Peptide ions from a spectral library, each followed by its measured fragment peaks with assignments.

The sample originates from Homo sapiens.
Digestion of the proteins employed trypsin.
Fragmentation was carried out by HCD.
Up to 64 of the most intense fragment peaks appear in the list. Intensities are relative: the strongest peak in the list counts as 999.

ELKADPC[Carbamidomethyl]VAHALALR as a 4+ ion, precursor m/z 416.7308
110.072 (771) Imm-H; 115.087 (134); 116.017 (157);
120.081 (110); 129.102 (534); 133.043 (289) Imm-C(cam);
157.133 (74) internal AL-CO; 158.092 (78) y1-NH3+; 166.061 (59);
175.119 (218) y1+; 177.102 (71); 181.108 (71) internal AH-CO;
185.128 (58) internal AL; 188.071 (302); 192.076 (64);
197.129 (247); 199.107 (64); 205.097 (153);
209.103 (333) internal AH; 215.139 (89) a2+; 230.096 (89) internal PC[Carbamidomethyl]-CO;
232.112 (223) internal C[Carbamidomethyl]V-CO; 251.150 (65); 258.090 (128) internal PC[Carbamidomethyl];
260.106 (79) internal C[Carbamidomethyl]V; 269.133 (87); 269.162 (92);
280.140 (58) internal AHA; 283.132 (167); 288.202 (66) y2+;
308.171 (132) internal VAH; 315.166 (121) internal KAD; 340.713 (714) y6++;
353.218 (61) b3-H2O+; 357.158 (77) internal PC[Carbamidomethyl]V; 358.712 (83);
359.241 (333) y3+; 360.203 (62); 369.874 (270) y10+++;
376.233 (387) y7++; 396.537 (88); 406.246 (158);
424.255 (494) b4-H2O+; 425.767 (382) y8++; 428.196 (92) internal PC[Carbamidomethyl]VA;
472.325 (381) y4+; 493.278 (79); 497.269 (168) b14+++;
505.782 (503) y9++; 517.318 (100); 523.306 (79);
539.283 (999) b5-H2O+; 543.362 (971) y5+; 554.309 (289) y10++;
557.295 (89) b5+; 582.339 (86); 602.413 (115);
630.405 (296); 636.337 (110) b6-H2O+; 653.371 (108);
680.420 (277) y6+; 751.459 (339) y7+; 796.359 (64) b7-H2O+;
850.516 (81)
Assignment confidence: almost certain

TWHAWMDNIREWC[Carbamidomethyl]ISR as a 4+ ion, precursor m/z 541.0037
104.053 (223) Imm-M; 110.072 (250) Imm-H; 120.081 (44);
129.066 (43); 130.066 (372); 132.081 (121);
133.043 (103) Imm-C(cam); 158.093 (44) y1-NH3+; 159.092 (366) Imm-W;
170.060 (48); 175.119 (179) y1+; 181.109 (51) internal HA-CO;
187.086 (62); 209.104 (164) internal HA; 230.077 (45) internal DN;
245.124 (41) y2-NH3+; 247.075 (48) internal MD; 260.140 (116) a2+;
262.151 (303) y2+; 288.135 (60) b2+; 307.119 (40);
324.146 (144) internal WH; 327.661 (161); 341.658 (127) b5++;
360.665 (97); 369.180 (134); 375.235 (335) y3+;
395.183 (120) internal WHA; 407.181 (63) b6++; 423.177 (61);
425.194 (260) b3+; 478.220 (57) b4-H2O+; 496.230 (236) b4+;
503.749 (268) y7++; 535.265 (173) y4+; 560.291 (259) y8++;
565.287 (60); 581.261 (47) internal WHAW; 608.800 (65) y9-NH3++;
617.312 (632) y9++; 620.293 (49); 622.798 (91);
625.291 (57) y14+++; 625.626 (87) y14+++ isotope; 654.317 (74) a5+;
665.818 (51) y10-H2O++; 666.315 (168) y10-NH3++; 674.825 (999) y10++;
680.313 (72); 681.642 (46); 681.973 (98);
682.309 (245) b5+; 720.826 (42) b11++; 721.338 (120);
731.833 (89) y11-NH3++; 740.346 (431) y11++; 813.345 (43) b6+;
814.368 (61); 833.385 (109) y12++; 850.388 (85) y6+;
860.397 (53) y13-NH3++; 868.907 (160) y13++; 928.379 (42) b7+;
1042.410 (38)
Assignment confidence: almost certain

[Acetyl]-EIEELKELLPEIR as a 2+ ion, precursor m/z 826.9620
110.072 (52); 120.081 (157); 129.103 (293);
169.098 (131); 175.120 (194) y1+; 186.124 (54);
201.125 (63); 204.135 (67); 223.156 (62);
227.104 (48) internal PE; 240.135 (170); 242.188 (52) internal LK;
243.134 (234) internal IE; 251.151 (186); 255.171 (151);
259.093 (285) internal EE; 283.166 (48); 285.146 (281) b2+;
288.204 (564) y2+; 333.154 (49); 372.178 (238) internal IEE;
414.188 (369) b3+; 432.228 (66); 467.745 (119);
484.316 (130) internal LKEL; 496.277 (59); 497.276 (121) y4-NH3+;
514.299 (839) y4+; 517.334 (51); 543.232 (352) b4+;
611.366 (129) y10-H2O++; 620.873 (48); 627.384 (375) y5+;
653.311 (120); 659.406 (54); 684.888 (117) y11++;
740.469 (540) y6+; 741.451 (251); 741.929 (64);
766.399 (401) b6-H2O+; 767.384 (50) b6-NH3+; 787.504 (118);
817.476 (66); 817.955 (157) precursor-H2O++; 851.506 (62) y7-H2O+;
857.980 (113); 869.347 (47); 869.511 (999) y7+;
891.451 (49); 894.486 (63); 913.461 (204) b7+;
916.530 (198); 997.608 (776) y8+; 1005.520 (104);
1027.560 (48); 1044.605 (62); 1063.581 (68);
1110.694 (229) y9+; 1191.677 (167); 1239.739 (181) y10+;
1248.645 (69); 1368.781 (132) y11+; 1376.770 (122);
1476.832 (58)
Assignment confidence: almost certain

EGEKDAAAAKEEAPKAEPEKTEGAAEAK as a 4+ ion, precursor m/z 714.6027
102.055 (81) a1+; 129.102 (999) y1-H2O+; 130.086 (90) y1-NH3+;
147.113 (153) y1+; 169.061 (33) b2-H2O+; 187.071 (50) b2+;
195.113 (36); 199.108 (29) internal EP-CO; 200.139 (86) y2-H2O+;
201.087 (44) internal EA; 218.150 (312) y2+; 226.155 (98) internal PK;
227.102 (60) internal EP; 240.134 (86); 258.108 (33) internal DAA;
329.145 (34) internal DAAA; 329.182 (51) y3-H2O+; 347.192 (37) y3+;
355.198 (50) internal PEK; 426.241 (48); 452.741 (39) y9++;
541.222 (72) b5-H2O+; 541.760 (41) b11-H2O++; 546.288 (118) y6+;
550.765 (31) b11++; 559.232 (37) b5+; 565.788 (141) y11++;
612.263 (53) b6-H2O+; 630.269 (32) b6+; 650.807 (29) b13++;
657.319 (31) y7-H2O+; 671.677 (30) y19+++; 675.331 (105) y7+;
682.344 (31) y27++++; 682.594 (43) y27++++ isotope; 682.841 (38) y27++++ 2nd isotope;
683.291 (44); 701.312 (43) b7+; 705.595 (31);
705.851 (51); 710.101 (163) precursor-H2O++++; 710.350 (279) precursor-NH3++++;
710.600 (228) precursor-NH3++++ isotope; 754.335 (46) b8-H2O+; 755.346 (48);
772.345 (50) b8+; 776.378 (206) y8+; 778.398 (159) y15++;
804.739 (41) y24+++; 805.063 (48); 813.920 (50) y16++;
814.421 (56) y16++ isotope; 825.373 (65) b9-H2O+; 843.385 (87) b9+;
854.412 (52) b17-H2O++; 863.419 (48) b17++; 874.421 (46);
878.440 (56) y17++; 904.470 (73) y9+; 933.954 (37) y18-H2O++;
942.960 (100) y18++; 1007.018 (29) y19++; 1130.570 (118) y11+;
1282.612 (29)
Assignment confidence: almost certain